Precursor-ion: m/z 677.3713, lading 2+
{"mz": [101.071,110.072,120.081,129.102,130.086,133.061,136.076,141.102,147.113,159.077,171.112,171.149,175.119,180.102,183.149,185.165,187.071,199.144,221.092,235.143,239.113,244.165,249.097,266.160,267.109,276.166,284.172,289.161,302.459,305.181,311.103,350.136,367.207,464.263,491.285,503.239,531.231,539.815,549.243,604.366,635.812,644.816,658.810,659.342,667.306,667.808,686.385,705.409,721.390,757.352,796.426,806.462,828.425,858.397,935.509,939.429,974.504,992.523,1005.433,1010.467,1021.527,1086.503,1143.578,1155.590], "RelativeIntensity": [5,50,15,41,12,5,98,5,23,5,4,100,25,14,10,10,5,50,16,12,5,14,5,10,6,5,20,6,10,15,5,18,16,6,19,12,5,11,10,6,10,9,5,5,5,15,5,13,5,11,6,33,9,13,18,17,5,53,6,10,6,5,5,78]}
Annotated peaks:
- 147.113: y1 +K
- 305.181: y3 +SA
- 491.285: y5 +SV
- 604.366: y6 +L
- 705.409: y7 +T
- 806.462: y8 +T
- 935.509: y9 +E
- 992.523: y10 +G
- 1155.590: y11 +Y
- 199.144: b2 +VV
- 129.102: y1-H2O
- 130.086: y1-NH3
- 974.504: y10-H2O
- 171.149: a2
- 159.077: internal-SA
- 187.071: internal-GE
- 221.092: internal-YG
- 350.136: internal-YGE
- 136.076: Imm-Y
Best match: VVYGETTLSVSAK
Est. probability: 90%
Chemical formula: C60H100N14O21
Calculated mass: 1352.7187 Da
Bonds covered: 9 of 12
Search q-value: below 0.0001
From protein: Suppressor of G2 allele of SKP1 (100113998, A0A7M7HAG6)
Position in protein: 45-57
Organism: Nasonia vitripennis
Residues the ladder does not order: S9-V10, S11-A12

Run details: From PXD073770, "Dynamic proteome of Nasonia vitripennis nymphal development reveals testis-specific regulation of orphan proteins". The biological source of the sample is Nasonia vitripennis. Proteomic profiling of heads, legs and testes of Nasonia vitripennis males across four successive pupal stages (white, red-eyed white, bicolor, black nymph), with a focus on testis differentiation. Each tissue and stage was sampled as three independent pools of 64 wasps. The protein sample was treated with trypsin for digestion. Tandem mass spectra were obtained on Q Exactive HF.